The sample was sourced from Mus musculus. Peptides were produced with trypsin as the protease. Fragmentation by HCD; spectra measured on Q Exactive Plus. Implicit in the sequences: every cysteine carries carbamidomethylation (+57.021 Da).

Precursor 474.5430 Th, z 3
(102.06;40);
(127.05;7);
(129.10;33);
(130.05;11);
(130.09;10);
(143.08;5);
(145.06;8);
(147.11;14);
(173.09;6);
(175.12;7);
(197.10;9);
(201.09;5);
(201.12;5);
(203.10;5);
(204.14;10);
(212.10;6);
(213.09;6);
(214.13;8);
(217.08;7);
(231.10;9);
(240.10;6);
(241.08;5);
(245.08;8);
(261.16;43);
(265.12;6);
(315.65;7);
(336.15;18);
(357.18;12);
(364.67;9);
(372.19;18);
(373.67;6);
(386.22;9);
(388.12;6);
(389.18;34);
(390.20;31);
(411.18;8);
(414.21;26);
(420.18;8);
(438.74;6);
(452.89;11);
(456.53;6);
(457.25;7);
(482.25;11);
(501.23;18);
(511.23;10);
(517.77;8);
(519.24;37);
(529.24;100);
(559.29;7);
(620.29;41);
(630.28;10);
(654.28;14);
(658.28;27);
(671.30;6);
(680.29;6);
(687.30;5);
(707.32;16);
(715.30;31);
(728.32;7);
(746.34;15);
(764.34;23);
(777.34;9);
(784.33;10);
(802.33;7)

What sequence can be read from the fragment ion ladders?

Taking the precursor at m/z 474.5430 with its charge of 3+, we get a neutral mass of 1420.607 Da.

y series, reading in from the C-terminus, initial value water plus a proton (19.018):
y1 147.11: +128.09 = K
y2 204.14: +57.03 = G
y3 261.16: +57.02 = G
y4 390.20: +129.04 = E
y5 519.24: +129.04 = E
y6 620.29: +101.05 = T
y7 707.32: +87.03 = S
y8 764.34: +57.02 = G
Delta (MH+ - last y): 657.27 = a stretch of undetermined residues

The b ladder begins at 1.007 (a proton) and is read from the N-terminus:
b2 214.13: +213.12 = a gap, perhaps G + R, or N + V
b4 414.21: +200.08 = a gap, perhaps A + E
b5 529.24: +115.03 = D
b6 658.28: +129.04 = E
b7 715.30: +57.02 = G
b8 802.33: +87.03 = S

These steps get as far as [213.12][200.08]DEGSTEEGGK, leaving the gaps open.

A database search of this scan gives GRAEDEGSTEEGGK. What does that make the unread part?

GR accounts for the 213.12 gap (calc. 213.123).
AE accounts for the 200.08 gap (calc. 200.080).
Whole peptide: calculated 1420.607 Da, measured 1420.607.

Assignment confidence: 99%
Annotation:
| m/z | ion |
|---|---|
| 102.06 | E immonium |
| 127.05 | internal GS-H2O |
| 129.10 | y1-H2O |
| 130.09 | y1-NH3 |
| 145.06 | internal GS |
| 147.11 | y1 |
| 173.09 | internal AE-CO |
| 197.10 | b2-NH3 |
| 201.09 | internal AE |
| 203.10 | internal TE-CO |
| 204.14 | y2 |
| 213.09 | internal TE-H2O |
| 214.13 | b2 |
| 217.08 | internal ED-CO |
| 231.10 | internal TE |
| 245.08 | internal ED |
| 261.16 | y3 |
| 265.12 | b5++ |
| 372.19 | y4-H2O |
| 373.67 | y8-H2O++ |
| 386.22 | a4 |
| 390.20 | y4 |
| 414.21 | b4 |
| 501.23 | y5-H2O |
| 511.23 | b5-H2O |
| 519.24 | y5 |
| 529.24 | b5 |
| 620.29 | y6 |
| 630.28 | a6 |
| 658.28 | b6 |
| 687.30 | a7 |
| 707.32 | y7 |
| 715.30 | b7 |
| 746.34 | y8-H2O |
| 764.34 | y8 |
| 784.33 | b8-H2O |
| 802.33 | b8 |